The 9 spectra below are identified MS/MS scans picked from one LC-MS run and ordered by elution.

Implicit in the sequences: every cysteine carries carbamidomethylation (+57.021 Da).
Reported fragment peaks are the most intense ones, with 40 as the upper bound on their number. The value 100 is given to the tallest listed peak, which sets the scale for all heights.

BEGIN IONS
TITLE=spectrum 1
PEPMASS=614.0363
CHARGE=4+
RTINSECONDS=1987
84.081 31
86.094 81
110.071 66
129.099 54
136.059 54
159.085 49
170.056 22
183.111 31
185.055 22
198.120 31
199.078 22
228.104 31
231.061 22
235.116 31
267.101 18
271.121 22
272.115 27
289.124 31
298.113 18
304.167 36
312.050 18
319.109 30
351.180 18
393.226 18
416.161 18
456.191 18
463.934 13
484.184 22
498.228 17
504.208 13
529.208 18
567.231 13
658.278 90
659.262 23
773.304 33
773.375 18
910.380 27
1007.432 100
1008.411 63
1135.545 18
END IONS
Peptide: LGSESWQVLSACKPHDCGHER
Est. probability: 0.90
Share of listed intensity explained: 43%
Measured neutral mass: 2452.116 Da
Residues whose order the peaks leave open: L1-S10, A11-C12, G18-H19, E20-R21
Fragment annotation: {"y8": 1007.432, "y5": 658.278, "imm. L/I": 86.094, "imm. H": 110.071, "y2": 304.167, "y6": 773.304, "imm. K-NH3": 84.081, "int SAC": 319.109, "y7": 910.380, "y11+++": 456.191, "y9": 1135.545, "y4": 498.228, "y8++": 504.208}

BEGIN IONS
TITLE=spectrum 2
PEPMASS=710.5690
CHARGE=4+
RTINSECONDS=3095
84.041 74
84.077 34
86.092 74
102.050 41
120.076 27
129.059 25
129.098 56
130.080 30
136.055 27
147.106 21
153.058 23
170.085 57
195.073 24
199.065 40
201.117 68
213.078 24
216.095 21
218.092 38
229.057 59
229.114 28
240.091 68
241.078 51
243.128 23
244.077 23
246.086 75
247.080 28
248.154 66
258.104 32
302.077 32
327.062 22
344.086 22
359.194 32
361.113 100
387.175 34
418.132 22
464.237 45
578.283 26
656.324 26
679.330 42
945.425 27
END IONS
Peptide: NMDLEQECEQLREELNETNSETK
Est. probability: 0.90
Share of listed intensity explained: 33%
Measured neutral mass: 2838.247 Da
Residues whose order the peaks leave open: N1-M2, L4-E17, S20-E21, T22-K23
Fragment annotation: {"b3": 361.113, "b2": 246.086, "y2": 248.154, "b2-NH3": 229.057, "y4": 464.237, "y6": 679.330, "a2": 218.092, "y3-H2O": 359.194, "y5": 578.283, "b3-NH3": 344.086, "int QEC": 418.132}

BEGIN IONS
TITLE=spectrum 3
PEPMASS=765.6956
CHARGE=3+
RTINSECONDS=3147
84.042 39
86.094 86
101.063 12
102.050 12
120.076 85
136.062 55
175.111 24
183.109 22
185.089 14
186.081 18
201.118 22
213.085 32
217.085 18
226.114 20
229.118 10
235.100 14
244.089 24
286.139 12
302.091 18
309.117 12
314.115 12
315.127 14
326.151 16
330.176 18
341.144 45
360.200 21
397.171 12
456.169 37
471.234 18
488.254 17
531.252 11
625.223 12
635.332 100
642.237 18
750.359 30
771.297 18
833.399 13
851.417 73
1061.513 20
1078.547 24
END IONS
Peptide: FSLPDQDGEEVNLTDFQGQR
Est. probability: 0.90
Share of listed intensity explained: 56%
Measured neutral mass: 2294.065 Da
Residues whose order the peaks leave open: F1-S2, L3-V11, N12-L13, G18-R20
Fragment annotation: {"y5": 635.332, "imm. L/I": 86.094, "y7": 851.417, "int PDQ": 341.144, "int PDQD": 456.169, "int PD": 213.085, "y6": 750.359, "y9": 1078.547, "y3": 360.200, "y9-NH3": 1061.513, "int TD": 217.085, "y4-NH3": 471.234, "b3-H2O": 330.176, "int PDQDGE": 642.237, "y4": 488.254, "b2": 235.100, "y7-H2O": 833.399, "y9-NH3++": 531.252, "int EV": 229.118}

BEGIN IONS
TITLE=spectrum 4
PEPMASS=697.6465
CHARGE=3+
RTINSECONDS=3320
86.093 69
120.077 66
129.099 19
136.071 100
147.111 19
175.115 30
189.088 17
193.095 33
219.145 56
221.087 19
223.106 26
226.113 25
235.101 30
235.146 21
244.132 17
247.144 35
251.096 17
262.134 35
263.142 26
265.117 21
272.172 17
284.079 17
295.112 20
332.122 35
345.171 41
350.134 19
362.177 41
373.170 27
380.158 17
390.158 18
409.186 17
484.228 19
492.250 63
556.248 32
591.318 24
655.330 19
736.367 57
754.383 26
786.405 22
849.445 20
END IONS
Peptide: FVDFSYVDGNEYVFM(+15.99)DK
Est. probability: 0.90
Share of listed intensity explained: 41%
Measured neutral mass: 2089.918 Da
Residues whose order the peaks leave open: F1-V2, F4-Y12
Fragment annotation: {"a1": 120.077, "y4-CH4SO": 492.250, "a2": 219.145, "b3": 362.177, "b2": 247.144, "y2": 262.134, "int DFS-H2O": 332.122, "y4": 556.248, "y6-CH4SO": 754.383, "y5-CH4SO": 591.318, "int DFS": 350.134, "y1": 147.111, "y5": 655.330, "y3": 409.186, "y2-H2O": 244.132}

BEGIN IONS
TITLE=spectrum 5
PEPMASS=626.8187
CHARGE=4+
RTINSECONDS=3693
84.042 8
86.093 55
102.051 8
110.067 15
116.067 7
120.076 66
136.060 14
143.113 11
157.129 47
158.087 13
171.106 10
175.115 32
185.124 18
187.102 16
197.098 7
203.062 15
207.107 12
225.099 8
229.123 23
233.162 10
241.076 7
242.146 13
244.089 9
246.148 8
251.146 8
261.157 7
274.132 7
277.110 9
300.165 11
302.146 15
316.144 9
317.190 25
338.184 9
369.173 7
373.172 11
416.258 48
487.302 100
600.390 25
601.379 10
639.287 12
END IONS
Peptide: AISDVADQQSHLSFEEFLAVAAR
Est. probability: 0.90
Share of listed intensity explained: 73%
Measured neutral mass: 2503.246 Da
Residues whose order the peaks leave open: A1-I2, S3-F17
Fragment annotation: {"y5": 487.302, "imm. L/I": 86.093, "y4": 416.258, "a2": 157.129, "y1": 175.115, "y6": 600.390, "y3": 317.190, "y2-NH3": 229.123, "b2": 185.124, "int SD": 203.062, "y1-NH3": 158.087, "int AVA": 242.146, "y3-NH3": 300.165, "int SDVA": 373.172, "int FL-CO": 233.162, "int DQ": 244.089, "int SHL": 338.184, "int ISD": 316.144, "int FE": 277.110, "y2": 246.148, "int SH": 225.099, "imm. E-H2O": 84.042, "imm. E": 102.051, "int HL": 251.146, "int SH-CO": 197.098, "int FL": 261.157, "b4-H2O": 369.173}

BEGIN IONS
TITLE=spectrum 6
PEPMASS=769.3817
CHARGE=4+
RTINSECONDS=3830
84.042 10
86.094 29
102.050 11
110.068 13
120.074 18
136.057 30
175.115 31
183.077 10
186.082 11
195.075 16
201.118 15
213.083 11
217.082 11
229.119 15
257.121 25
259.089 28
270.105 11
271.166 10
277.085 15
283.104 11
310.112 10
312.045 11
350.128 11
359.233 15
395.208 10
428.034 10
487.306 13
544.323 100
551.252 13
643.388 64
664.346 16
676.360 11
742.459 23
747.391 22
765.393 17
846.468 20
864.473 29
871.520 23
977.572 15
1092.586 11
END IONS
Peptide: AGIDHGLTVIDTAEM(+15.99)YADGGAEEVVGQAIR
Est. probability: 0.90
Share of listed intensity explained: 71%
Measured neutral mass: 3073.498 Da
Residues whose order the peaks leave open: A1-G6, T12-E22, A28-I29
Fragment annotation: {"y5": 544.323, "y6": 643.388, "y1": 175.115, "b9": 864.473, "imm. L/I": 86.094, "int EE": 259.089, "int GQA": 257.121, "y7": 742.459, "y8": 871.520, "b8-H2O": 747.391, "b9-H2O": 846.468, "b8": 765.393, "b7": 664.346, "int ID": 229.119, "int EM(+15.99)": 277.085, "y3": 359.233, "b10": 977.572, "b6": 551.252, "y4": 487.306, "int DT": 217.082, "b11": 1092.586, "int DHG": 310.112, "y2-NH3": 271.166}

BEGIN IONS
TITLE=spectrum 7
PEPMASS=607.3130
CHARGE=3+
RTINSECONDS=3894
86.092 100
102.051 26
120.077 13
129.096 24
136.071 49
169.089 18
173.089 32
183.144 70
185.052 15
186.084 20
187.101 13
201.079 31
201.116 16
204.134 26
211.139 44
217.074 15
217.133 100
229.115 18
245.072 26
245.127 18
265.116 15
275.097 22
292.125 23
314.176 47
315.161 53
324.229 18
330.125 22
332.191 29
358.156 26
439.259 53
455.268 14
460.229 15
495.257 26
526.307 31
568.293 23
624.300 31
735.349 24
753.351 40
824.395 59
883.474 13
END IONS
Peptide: MIAPILDEIAEEYQGK
Est. probability: 0.99
Share of listed intensity explained: 53%
Measured neutral mass: 1818.917 Da
Residues whose order the peaks leave open: M1-I2, A3-I5, L6-E8, G15-K16
Fragment annotation: {"a2": 217.133, "y7": 824.395, "y3-NH3": 315.161, "int PILD": 439.259, "int EIA": 314.176, "y6": 753.351, "b5": 526.307, "y5": 624.300, "y3": 332.191, "int LDE": 358.156, "y2": 204.134, "y4": 495.257, "y6-H2O": 735.349, "int PILDE": 568.293, "int AEE": 330.125, "int PIL": 324.229, "b2": 245.127, "y8-H2O++": 460.229, "b8": 883.474, "y2-NH3": 187.101}

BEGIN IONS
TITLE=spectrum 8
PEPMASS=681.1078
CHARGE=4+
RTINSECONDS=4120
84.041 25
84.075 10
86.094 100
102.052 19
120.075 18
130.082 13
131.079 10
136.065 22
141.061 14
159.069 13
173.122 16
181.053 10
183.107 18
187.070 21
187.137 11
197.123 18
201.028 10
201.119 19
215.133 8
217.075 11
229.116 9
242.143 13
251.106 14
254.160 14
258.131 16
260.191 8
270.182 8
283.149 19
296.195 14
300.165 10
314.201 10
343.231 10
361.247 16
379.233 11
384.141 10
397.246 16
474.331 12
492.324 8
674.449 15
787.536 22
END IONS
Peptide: GEISAIQEVERDYGCQVISIITLK
Est. probability: 0.90
Share of listed intensity explained: 15%
Measured neutral mass: 2720.402 Da
Residues whose order the peaks leave open: G1-E2, I3-V17, S19-I20, T22-K24
Fragment annotation: {"y7": 787.536, "b2": 187.070, "y3": 361.247, "y6": 674.449, "y4": 474.331, "y3-H2O": 343.231}

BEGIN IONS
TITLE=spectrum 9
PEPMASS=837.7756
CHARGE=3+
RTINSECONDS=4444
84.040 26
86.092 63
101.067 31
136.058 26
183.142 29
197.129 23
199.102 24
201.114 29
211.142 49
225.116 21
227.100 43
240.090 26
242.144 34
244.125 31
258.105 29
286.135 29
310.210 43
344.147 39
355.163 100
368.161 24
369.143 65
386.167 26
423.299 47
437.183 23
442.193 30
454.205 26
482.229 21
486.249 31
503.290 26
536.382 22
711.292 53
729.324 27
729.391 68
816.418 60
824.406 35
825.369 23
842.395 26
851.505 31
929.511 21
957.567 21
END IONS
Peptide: QEQLDDLLQAVDLTLSPEQIDK
Est. probability: 0.90
Share of listed intensity explained: 52%
Measured neutral mass: 2510.305 Da
Residues whose order the peaks leave open: Q1-E2, L4-D6, L8-T14, P17-E18, Q19-K22
Fragment annotation: {"int PEQ": 355.163, "y6": 729.391, "b3-NH3": 369.143, "y7": 816.418, "b6-H2O": 711.292, "int LDD": 344.147, "b7-H2O": 824.406, "y2-H2O": 244.125, "y4-NH3": 486.249, "int SPEQ": 442.193, "b2": 258.105, "b6": 729.324, "b7": 842.395, "b3": 386.167, "y4": 503.290, "b3-H2O": 368.161, "b7-NH3": 825.369, "y8": 929.511, "b4-NH3": 482.229}

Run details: Phosphoproteomic-style LC-MS/MS runs of what is probably Klebsiella pneumoniae, with peptides enriched by hydroxy acid-modified metal oxide chromatography (HAMMOC). Runs include enriched samples, a precipitate fraction and a magA-labelled sample set, each in duplicate. Digest: trypsin.